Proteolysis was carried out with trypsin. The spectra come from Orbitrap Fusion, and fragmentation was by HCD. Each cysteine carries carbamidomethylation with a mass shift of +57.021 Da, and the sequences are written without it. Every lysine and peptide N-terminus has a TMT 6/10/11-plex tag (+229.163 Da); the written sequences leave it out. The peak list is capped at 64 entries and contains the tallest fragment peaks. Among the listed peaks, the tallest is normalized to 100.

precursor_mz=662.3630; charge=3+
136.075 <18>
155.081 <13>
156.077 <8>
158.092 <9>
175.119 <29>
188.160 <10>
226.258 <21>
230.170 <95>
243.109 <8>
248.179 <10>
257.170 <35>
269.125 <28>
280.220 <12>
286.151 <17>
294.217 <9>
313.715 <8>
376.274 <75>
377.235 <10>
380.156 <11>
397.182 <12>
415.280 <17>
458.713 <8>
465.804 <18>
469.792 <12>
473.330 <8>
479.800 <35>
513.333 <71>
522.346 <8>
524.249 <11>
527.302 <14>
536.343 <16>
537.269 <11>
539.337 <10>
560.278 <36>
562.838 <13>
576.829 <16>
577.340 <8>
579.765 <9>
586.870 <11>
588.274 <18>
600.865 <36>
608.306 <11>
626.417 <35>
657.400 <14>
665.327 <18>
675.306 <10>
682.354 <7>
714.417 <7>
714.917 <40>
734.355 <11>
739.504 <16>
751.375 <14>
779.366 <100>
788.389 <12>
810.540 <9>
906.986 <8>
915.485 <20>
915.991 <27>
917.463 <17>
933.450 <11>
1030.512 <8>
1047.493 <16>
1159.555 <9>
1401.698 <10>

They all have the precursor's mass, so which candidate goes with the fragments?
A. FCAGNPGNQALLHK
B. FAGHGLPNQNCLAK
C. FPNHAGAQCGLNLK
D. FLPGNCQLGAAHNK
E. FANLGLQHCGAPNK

Final answer: A, FCAGNPGNQALLHK. Matches among the b and y ions: 14 for A, 2 for B, 2 for C, 2 for D and 2 for E.

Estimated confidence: firm
Identified fragments:
* 230.17 = whole tag
* 243.11 = int. AGN
* 257.17 = y2^2
* 269.13 = int. GNP
* 313.72 = y3^2
* 376.27 = y1
* 377.24 = b1
* 397.18 = int. PGNQ
* 513.33 = y2
* 537.27 = b2
* 608.31 = b3
* 626.42 = y3
* 665.33 = b4
* 739.50 = y4
* 751.38 = a5
* 779.37 = b5
* 810.54 = y5
* 933.45 = b7
* 1047.49 = b8